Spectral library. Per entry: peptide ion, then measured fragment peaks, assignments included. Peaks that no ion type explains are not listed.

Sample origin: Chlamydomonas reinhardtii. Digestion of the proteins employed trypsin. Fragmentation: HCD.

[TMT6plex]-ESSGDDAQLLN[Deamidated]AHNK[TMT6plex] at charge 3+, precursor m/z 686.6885
• (110.071, 3885) <H immonium>
• (200.102, 643) <internal AQ>
• (209.102, 1059) <internal AH>
• (230.170, 6315) <tag ion>
• (252.108, 639) <internal HN>
• (314.191, 3595) <y3^2>
• (331.217, 617) <a1>
• (349.710, 1733) <y4^2>
• (359.211, 1576) <b1>
• (376.275, 5857) <y1>
• (407.224, 1507) <y5^2>
• (446.243, 1006) <b2>
• (463.765, 379) <y6^2>
• (473.292, 833) <y2-17>
• (490.317, 6763) <y2>
• (533.275, 894) <b3>
• (590.295, 866) <b4>
• (627.375, 2778) <y3>
• (698.412, 3028) <y4>
• (705.322, 2828) <b5>
• (796.412, 382) <y5-17>
• (802.336, 638) <b6-18>
• (813.439, 4425) <y5>
• (820.349, 9999) <b6>
• (891.387, 4794) <b7>
• (926.521, 1835) <y6>
• (991.448, 1541) <a8>
• (1019.444, 6083) <b8>
• (1132.529, 1074) <b9>
• (1360.639, 685) <b11>
Certainty: 99%

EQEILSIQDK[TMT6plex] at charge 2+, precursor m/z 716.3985
• (173.128, 392) <internal LS-28>
• (201.123, 479) <internal LS>
• (215.138, 875) <internal EI-28>
• (230.113, 336) <a2>
• (230.169, 5170) <tag ion>
• (240.097, 9999) <b2-18>
• (241.081, 1667) <b2-17>
• (243.133, 1018) <internal EI>
• (258.107, 3547) <b2>
• (369.139, 7035) <b3-18>
• (370.123, 518) <b3-17>
• (371.191, 778) <internal QEI>
• (376.274, 9838) <y1>
• (387.149, 3115) <b3>
• (482.223, 923) <b4-18>
• (491.301, 3584) <y2>
• (500.233, 452) <b4>
• (601.349, 641) <y3-18>
• (602.333, 1452) <y3-17>
• (619.359, 6093) <y3>
• (732.443, 2893) <y4>
• (801.463, 489) <y5-18>
• (819.474, 7709) <y5>
• (914.548, 478) <y6-18>
• (932.558, 4819) <y6>
• (1045.642, 1026) <y7>
• (1174.684, 661) <y8>
Certainty: 99%

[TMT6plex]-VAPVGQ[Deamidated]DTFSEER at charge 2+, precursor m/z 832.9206
• (112.087, 527) <R-17 immonium>
• (120.080, 1074) <F immonium>
• (158.092, 750) <y1-17>
• (169.096, 359) <internal AP>
• (169.133, 686) <internal PV-28>
• (175.118, 3952) <y1>
• (197.128, 520) <internal PV>
• (217.081, 529) <internal DT>
• (230.169, 9999) <tag ion>
• (287.133, 517) <y2-17>
• (301.242, 5068) <a1>
• (302.096, 347) <internal GQ[Deamidated]D>
• (304.160, 3086) <y2>
• (329.237, 7382) <b1>
• (372.279, 1262) <a2>
• (383.191, 517) <internal PVGQ[Deamidated]>
• (400.274, 6049) <b2>
• (497.326, 312) <b3>
• (498.217, 501) <internal PVGQ[Deamidated]D>
• (520.235, 336) <y4>
• (568.400, 519) <a4>
• (596.394, 1288) <b4>
• (653.414, 783) <b5>
• (667.302, 487) <y5>
• (750.339, 408) <y6-18>
• (768.349, 5497) <y6>
• (782.456, 850) <b6>
• (823.909, 455) <precursor-18^2>
• (866.350, 286) <y7-17>
• (883.376, 1110) <y7>
• (897.483, 2015) <b7>
• (980.519, 293) <b8-18>
• (998.531, 868) <b8>
• (1069.438, 1427) <y9>
• (1145.598, 323) <b9>
• (1168.506, 989) <y10>
• (1247.549, 539) <y11-18>
• (1265.559, 5224) <y11>
• (1318.586, 630) <y12-18>
• (1336.595, 3835) <y12>
• (1361.681, 343) <b11>
Certainty: 99%

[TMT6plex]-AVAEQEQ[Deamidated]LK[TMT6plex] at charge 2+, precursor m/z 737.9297
• (230.169, 9999) <tag ion>
• (273.211, 3055) <a1>
• (301.206, 4835) <b1>
• (372.279, 965) <a2>
• (376.274, 5763) <y1>
• (400.274, 5451) <b2>
• (471.310, 2250) <b3>
• (489.359, 2396) <y2>
• (600.353, 2680) <b4>
• (618.399, 1048) <y3>
• (728.412, 767) <b5>
• (747.444, 2024) <y4>
• (857.453, 908) <b6>
• (858.476, 807) <y5-17>
• (986.500, 2525) <b7>
• (1004.539, 565) <y6>
• (1075.581, 3620) <y7>
• (1099.589, 847) <b8>
• (1174.654, 1728) <y8>
Certainty: 99%

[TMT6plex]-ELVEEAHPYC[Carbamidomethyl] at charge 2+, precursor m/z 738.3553
• (110.071, 8295) <H immonium>
• (133.043, 213) <C(cam) immonium>
• (136.075, 970) <Y immonium>
• (179.048, 3645) <y1>
• (181.108, 181) <internal AH-28>
• (209.103, 142) <internal AH>
• (230.169, 2135) <tag ion>
• (233.127, 7392) <internal PY-28>
• (235.118, 810) <internal HP>
• (261.122, 3581) <internal PY>
• (331.217, 534) <a1>
• (342.110, 4213) <y2>
• (359.211, 1925) <b1>
• (439.162, 3466) <y3>
• (444.301, 245) <a2>
• (472.295, 2402) <b2>
• (519.275, 612) <b7^2>
• (543.369, 633) <a3>
• (558.210, 333) <y4-18>
• (567.800, 255) <b8^2>
• (571.362, 2759) <b3>
• (672.411, 542) <a4>
• (700.404, 3708) <b4>
• (801.451, 1721) <a5>
• (829.446, 9999) <b5>
• (872.488, 1074) <a6>
• (900.483, 9052) <b6>
• (1009.546, 756) <a7>
• (1037.545, 692) <b7>
Certainty: 99%